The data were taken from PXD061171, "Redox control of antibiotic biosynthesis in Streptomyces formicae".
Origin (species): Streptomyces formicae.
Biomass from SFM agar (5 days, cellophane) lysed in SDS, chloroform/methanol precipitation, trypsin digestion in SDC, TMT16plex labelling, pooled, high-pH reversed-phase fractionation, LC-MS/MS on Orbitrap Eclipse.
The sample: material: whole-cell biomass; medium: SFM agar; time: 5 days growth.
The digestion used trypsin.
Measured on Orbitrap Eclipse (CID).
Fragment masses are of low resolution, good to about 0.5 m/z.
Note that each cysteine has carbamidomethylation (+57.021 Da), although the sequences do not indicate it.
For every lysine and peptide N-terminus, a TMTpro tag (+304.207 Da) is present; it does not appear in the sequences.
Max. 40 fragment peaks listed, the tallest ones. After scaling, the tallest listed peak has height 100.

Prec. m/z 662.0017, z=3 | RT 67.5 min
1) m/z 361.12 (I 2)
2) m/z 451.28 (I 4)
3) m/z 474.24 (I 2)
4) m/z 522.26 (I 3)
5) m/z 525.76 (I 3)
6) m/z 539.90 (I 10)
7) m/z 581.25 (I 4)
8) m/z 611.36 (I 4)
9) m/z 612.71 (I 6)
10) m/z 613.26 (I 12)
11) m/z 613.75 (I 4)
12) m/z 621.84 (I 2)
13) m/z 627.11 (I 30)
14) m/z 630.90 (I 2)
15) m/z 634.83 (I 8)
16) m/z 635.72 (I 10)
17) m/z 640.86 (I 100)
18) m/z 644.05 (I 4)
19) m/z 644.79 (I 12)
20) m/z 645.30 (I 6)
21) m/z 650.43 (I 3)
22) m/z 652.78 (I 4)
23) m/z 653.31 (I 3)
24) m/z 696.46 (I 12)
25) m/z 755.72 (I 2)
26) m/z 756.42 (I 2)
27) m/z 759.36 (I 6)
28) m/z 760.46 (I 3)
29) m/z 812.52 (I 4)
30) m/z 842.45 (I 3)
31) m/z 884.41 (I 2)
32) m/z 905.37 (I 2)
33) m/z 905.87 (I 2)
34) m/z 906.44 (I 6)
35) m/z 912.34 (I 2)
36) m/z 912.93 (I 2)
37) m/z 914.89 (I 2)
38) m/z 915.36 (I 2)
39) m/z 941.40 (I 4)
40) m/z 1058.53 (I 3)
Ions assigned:
| m/z | ion |
|---|---|
| 361.12 | y3 |
| 474.24 | y4 |
| 759.36 | y6 |
| 906.44 | y7 |
| 522.26 | y8 2+ |
| 644.79 | y11 2+ |
| 581.25 | b2 |
| 696.46 | b3 |
| 884.41 | b5 |
| 941.40 | b6 |
| 539.90 | b7 2+ |
| 613.26 | b8 2+ |
| 812.52 | b11 2+ |
| 905.37 | b13 2+ |
| 635.72 | y11-H2O 2+ |
| 760.46 | y6 M+1 |
Putative peptide: LYDTSGHM(ox)VWIGER
How sure: near certain, 99%
Mods: oxidation on M8 | Formula: C82[13C]7H135N21[15N]2O26S | Theoretical neutral mass: 1982.9845 Da | Precursor error: -0.6 ppm | Share of listed intensity explained: 32% | From protein: Phospho-2-dehydro-3-deoxyheptonate aldolase (KY5_2099c, A0A291Q6K7) | Location: 293-306 | Species: Streptomyces formicae | Observed mass: 1982.983 Da | Order not shown by the fragments: L1-Y2, T4-S5, V9-W10, G12-E13